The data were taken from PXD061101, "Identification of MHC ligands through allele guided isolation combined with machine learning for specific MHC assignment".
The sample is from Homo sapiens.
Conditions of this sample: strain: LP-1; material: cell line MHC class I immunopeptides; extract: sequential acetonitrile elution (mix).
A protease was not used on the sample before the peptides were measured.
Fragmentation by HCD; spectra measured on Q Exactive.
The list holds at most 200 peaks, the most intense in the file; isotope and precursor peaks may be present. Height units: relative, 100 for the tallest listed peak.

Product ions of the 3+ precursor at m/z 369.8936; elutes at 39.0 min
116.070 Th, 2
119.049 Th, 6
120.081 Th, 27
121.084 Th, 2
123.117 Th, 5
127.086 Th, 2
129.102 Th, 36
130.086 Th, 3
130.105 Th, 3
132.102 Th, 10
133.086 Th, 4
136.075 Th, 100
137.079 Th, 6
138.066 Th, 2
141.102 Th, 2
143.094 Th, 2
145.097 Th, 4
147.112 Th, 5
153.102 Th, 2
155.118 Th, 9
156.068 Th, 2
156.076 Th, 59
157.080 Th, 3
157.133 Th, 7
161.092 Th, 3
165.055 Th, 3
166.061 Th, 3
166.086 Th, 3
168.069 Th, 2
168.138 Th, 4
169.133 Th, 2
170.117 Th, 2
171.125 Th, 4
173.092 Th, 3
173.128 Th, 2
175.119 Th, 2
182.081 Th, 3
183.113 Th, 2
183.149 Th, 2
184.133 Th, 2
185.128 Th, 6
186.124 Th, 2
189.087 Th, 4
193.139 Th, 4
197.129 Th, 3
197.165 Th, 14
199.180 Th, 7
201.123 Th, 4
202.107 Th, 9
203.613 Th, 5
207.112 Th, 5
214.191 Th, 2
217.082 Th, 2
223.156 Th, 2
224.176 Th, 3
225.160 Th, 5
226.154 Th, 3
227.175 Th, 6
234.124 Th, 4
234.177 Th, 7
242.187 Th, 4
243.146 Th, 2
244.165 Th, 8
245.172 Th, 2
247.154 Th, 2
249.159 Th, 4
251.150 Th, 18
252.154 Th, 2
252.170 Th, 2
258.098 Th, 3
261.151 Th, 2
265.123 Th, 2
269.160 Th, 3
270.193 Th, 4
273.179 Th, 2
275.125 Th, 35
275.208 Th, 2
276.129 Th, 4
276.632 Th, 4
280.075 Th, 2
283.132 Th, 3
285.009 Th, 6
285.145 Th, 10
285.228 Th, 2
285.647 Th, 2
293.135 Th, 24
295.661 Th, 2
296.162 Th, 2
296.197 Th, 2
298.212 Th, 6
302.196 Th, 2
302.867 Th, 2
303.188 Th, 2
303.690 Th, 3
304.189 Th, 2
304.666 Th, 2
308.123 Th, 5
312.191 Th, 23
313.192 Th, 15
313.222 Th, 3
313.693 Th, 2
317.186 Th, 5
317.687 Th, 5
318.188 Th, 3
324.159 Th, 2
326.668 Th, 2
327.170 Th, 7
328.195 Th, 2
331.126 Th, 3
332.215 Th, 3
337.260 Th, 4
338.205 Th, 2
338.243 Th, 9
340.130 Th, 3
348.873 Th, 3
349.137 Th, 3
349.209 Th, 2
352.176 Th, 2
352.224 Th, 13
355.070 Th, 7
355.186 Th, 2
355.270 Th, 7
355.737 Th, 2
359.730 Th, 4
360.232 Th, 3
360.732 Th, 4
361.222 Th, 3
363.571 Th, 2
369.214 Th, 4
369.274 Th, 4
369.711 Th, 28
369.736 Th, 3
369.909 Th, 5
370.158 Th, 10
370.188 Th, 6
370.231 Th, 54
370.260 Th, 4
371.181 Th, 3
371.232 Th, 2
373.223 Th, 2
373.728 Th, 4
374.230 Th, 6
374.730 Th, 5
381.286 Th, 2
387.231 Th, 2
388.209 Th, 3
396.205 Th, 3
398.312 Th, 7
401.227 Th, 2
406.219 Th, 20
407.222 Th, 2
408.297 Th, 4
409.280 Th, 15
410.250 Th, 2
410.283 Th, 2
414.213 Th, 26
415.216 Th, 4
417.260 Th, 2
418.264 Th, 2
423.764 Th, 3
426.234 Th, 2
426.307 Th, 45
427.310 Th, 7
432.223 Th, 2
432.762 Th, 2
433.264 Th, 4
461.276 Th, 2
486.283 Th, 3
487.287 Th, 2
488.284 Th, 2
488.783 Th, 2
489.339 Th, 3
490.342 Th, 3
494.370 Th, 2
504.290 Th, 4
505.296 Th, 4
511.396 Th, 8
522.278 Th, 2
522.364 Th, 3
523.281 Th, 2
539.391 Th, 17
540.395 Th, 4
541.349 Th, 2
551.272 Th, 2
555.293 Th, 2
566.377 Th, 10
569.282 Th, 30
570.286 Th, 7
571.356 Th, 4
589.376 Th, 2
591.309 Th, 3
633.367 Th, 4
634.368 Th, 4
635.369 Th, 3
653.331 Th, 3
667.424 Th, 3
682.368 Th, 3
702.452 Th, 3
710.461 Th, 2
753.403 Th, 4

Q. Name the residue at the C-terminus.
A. Histidine, written H.

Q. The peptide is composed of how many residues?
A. The peptide is 9 residues long.

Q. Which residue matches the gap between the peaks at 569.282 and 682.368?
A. Spacing 113.086 -> leucine or isoleucine (L/I), residue mass 113.084.

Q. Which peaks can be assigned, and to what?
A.
mz,ion
136.075,Imm-Y
156.076,y1+
426.307,b4+
275.125,y2-H2O+
569.282,y4+
414.213,int(YLH)
293.135,y2+
406.219,y3+
251.150,int(LH)
539.391,b5+
409.280,b4-NH3+
285.145,y4++
338.243,b3-NH3+
511.396,a5+
570.286,y4+ isotope
157.133,int(LA-CO)
398.312,a4+
355.270,b3+
199.180,int(LL-CO)
427.310,b4+ isotope
137.079,Imm-Y isotope
298.212,int(LLA)
185.128,int(LA)
227.175,int(LL)
225.160,b2-NH3+
203.613,y3++
540.395,b5+ isotope
415.216,int(YLH) isotope
337.260,b3-H2O+
753.403,y6+
242.187,b2+
408.297,b4-H2O+
276.129,y2-H2O+ isotope
522.364,b5-NH3+
388.209,y3-H2O+
157.080,y1+ isotope
702.452,b6+
682.368,y5+
224.176,b2-H2O+
407.222,y3+ isotope
252.154,int(LH) isotope
223.156,int(LH-CO)
169.133,b3-H2O++
285.647,y4++ isotope
551.272,y4-H2O+
214.191,a2+
461.276,int(LAIY)
138.066,y1-H2O+
410.283,b4-NH3+ isotope

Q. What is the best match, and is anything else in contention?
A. KLLAIYLHH (confident, 99%)

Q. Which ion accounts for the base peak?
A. The peak at m/z 136.075 belongs to Imm-Y, i.e. the immonium ion of tyrosine.